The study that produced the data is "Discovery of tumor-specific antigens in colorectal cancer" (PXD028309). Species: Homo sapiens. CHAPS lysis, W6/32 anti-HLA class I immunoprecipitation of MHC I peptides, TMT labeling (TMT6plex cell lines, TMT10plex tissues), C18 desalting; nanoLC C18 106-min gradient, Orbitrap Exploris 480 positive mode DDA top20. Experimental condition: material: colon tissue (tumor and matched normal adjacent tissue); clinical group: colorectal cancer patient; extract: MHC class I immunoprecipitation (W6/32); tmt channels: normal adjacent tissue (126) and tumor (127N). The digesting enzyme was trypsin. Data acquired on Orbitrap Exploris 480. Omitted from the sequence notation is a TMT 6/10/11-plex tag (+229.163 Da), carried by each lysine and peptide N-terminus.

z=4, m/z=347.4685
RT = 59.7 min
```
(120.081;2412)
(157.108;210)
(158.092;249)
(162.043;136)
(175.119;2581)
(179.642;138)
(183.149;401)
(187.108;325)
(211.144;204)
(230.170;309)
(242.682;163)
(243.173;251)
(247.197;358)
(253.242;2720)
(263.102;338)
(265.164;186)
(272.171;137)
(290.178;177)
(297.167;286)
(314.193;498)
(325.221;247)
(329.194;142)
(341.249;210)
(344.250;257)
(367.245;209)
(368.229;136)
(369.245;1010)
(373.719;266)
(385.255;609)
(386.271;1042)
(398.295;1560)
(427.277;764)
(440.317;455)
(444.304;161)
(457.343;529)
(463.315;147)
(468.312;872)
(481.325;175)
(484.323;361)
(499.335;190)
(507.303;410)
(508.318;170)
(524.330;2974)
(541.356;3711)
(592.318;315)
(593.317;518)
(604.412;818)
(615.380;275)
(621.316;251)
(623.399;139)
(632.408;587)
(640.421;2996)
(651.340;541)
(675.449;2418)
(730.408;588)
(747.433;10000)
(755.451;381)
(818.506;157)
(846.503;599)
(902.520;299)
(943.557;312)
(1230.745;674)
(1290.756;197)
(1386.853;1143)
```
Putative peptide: RVFDVPIRR (99%)
Calculated monoisotopic mass: 1385.8458 Da; Precursor error: -0.7 ppm; Cleavages seen: 7 of 8; Taxon: Homo sapiens
Explained peaks:
120.081	Imm-F
157.108	y1-H2O
158.092	y1-NH3
175.119	y1
183.149	int PI-CO
211.144	int PI
230.170	whole tag
243.173	b2²⁺
263.102	int FD
314.193	y2-NH3
367.245	int PIR
386.271	b1
427.277	y3-NH3
444.304	y3
457.343	a2
468.312	b2-NH3
524.330	y4-NH3
541.356	y4
604.412	a3
615.380	b3-NH3
623.399	y5-NH3
632.408	b3
640.421	y5
730.408	b4-NH3
747.433	b4
755.451	y6
818.506	a5
846.503	b5
902.520	y7
943.557	b6
1386.853	p